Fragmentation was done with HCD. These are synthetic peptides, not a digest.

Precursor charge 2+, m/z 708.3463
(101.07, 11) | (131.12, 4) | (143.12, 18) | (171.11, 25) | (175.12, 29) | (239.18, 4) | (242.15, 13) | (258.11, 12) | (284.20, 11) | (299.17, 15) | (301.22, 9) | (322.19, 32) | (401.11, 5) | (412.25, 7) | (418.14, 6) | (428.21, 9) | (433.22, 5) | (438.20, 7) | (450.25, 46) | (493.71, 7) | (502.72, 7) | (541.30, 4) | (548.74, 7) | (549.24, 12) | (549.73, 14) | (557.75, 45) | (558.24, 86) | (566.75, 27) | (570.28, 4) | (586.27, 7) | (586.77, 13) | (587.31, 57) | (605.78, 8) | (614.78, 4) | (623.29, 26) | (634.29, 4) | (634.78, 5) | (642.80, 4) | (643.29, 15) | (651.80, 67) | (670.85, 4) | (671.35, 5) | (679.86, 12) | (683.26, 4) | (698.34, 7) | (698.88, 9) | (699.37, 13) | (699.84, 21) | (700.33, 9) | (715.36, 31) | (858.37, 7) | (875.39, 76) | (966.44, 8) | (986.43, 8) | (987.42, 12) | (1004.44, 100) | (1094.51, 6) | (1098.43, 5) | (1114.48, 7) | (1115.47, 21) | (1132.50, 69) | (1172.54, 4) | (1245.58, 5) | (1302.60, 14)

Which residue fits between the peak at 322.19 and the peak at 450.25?
The gap comes to 128.06. The residue that fits is glutamine (Q), residue mass 128.06.

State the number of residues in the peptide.
Peptide length = 11 residues.

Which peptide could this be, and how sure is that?
1) IGIQEC[+57.0215]QHQFR (99%)

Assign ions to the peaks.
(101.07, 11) imm(Q) | (131.12, 4) unassigned | (143.12, 18) a2 | (171.11, 25) b2 | (175.12, 29) y1 | (239.18, 4) unassigned | (242.15, 13) internal IQ | (258.11, 12) internal QE | (284.20, 11) b3 | (299.17, 15) internal GIQ | (301.22, 9) unassigned | (322.19, 32) y2 | (401.11, 5) unassigned | (412.25, 7) b4 | (418.14, 6) internal QEC[+57.0215] | (428.21, 9) internal GIQE | (433.22, 5) y3-17 | (438.20, 7) y6^2 | (450.25, 46) y3 | (493.71, 7) y7-18^2 | (502.72, 7) y7^2 | (541.30, 4) b5 | (548.74, 7) unassigned | (549.24, 12) unassigned | (549.73, 14) unassigned | (557.75, 45) y8-18^2 | (558.24, 86) y8-17^2 | (566.75, 27) y8^2 | (570.28, 4) y4-17 | (586.27, 7) unassigned | (586.77, 13) unassigned | (587.31, 57) y4 | (605.78, 8) unassigned | (614.78, 4) y9-17^2 | (623.29, 26) y9^2 | (634.29, 4) unassigned | (634.78, 5) unassigned | (642.80, 4) y10-18^2 | (643.29, 15) y10-17^2 | (651.80, 67) y10^2 | (670.85, 4) unassigned | (671.35, 5) unassigned | (679.86, 12) unassigned | (683.26, 4) unassigned | (698.34, 7) y5-17 | (698.88, 9) unassigned | (699.37, 13) unassigned | (699.84, 21) precursor-17^2 | (700.33, 9) unassigned | (715.36, 31) y5 | (858.37, 7) y6-17 | (875.39, 76) y6 | (966.44, 8) b8 | (986.43, 8) y7-18 | (987.42, 12) unassigned | (1004.44, 100) y7 | (1094.51, 6) b9 | (1098.43, 5) unassigned | (1114.48, 7) y8-18 | (1115.47, 21) y8-17 | (1132.50, 69) y8 | (1172.54, 4) unassigned | (1245.58, 5) y9 | (1302.60, 14) y10

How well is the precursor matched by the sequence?
Theory gives m/z 708.3461; the error is then +0.3 ppm.

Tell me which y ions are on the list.
y1, y2, y3, y4, y5, y6, y7, y8, y9 and y10.

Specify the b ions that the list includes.
b2, b3, b4, b5, b8 and b9.